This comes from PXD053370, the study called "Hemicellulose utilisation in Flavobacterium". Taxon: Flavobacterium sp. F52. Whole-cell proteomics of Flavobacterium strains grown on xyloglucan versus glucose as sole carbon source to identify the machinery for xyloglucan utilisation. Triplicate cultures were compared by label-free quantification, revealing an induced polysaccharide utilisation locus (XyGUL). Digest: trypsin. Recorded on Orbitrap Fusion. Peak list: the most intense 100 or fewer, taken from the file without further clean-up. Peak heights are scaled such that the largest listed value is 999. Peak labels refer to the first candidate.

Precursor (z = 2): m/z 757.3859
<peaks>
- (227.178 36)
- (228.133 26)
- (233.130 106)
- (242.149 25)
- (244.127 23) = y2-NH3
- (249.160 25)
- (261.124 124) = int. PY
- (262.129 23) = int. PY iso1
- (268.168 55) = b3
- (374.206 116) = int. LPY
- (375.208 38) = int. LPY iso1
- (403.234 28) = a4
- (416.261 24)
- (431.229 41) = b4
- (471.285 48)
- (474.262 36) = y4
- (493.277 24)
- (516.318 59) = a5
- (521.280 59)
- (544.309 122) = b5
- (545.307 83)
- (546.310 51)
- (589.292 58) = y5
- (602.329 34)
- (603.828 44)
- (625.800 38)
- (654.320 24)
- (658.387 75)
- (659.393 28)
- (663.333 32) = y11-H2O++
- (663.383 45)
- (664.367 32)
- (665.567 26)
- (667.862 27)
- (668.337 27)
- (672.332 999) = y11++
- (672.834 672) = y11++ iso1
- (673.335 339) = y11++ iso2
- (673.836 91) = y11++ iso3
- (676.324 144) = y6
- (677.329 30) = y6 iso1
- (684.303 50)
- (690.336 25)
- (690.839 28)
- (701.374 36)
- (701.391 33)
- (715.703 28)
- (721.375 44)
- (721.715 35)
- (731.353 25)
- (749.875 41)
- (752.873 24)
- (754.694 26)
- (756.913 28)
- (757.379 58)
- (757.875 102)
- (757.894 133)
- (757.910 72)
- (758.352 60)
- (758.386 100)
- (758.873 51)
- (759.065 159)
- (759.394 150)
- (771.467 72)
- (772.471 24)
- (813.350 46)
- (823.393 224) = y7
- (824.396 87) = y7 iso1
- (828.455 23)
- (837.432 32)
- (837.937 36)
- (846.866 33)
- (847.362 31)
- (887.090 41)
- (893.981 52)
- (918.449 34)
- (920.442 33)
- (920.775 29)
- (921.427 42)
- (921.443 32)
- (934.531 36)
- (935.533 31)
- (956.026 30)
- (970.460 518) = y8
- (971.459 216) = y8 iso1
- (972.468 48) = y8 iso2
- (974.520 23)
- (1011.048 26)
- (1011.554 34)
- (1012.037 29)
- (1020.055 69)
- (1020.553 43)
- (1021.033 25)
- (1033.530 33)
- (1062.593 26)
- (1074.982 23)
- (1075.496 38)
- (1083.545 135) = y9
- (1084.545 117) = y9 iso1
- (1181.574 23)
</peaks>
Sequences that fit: {"GLPYIFFSDNVNK": "99%"}
PTMs: none
Elemental formula: C72H104N16O20
Monoisotopic mass: 1512.7613 Da
Mass error: -2.7 ppm
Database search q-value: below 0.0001
Residues whose order the peaks leave open: G1-L2, N10-K13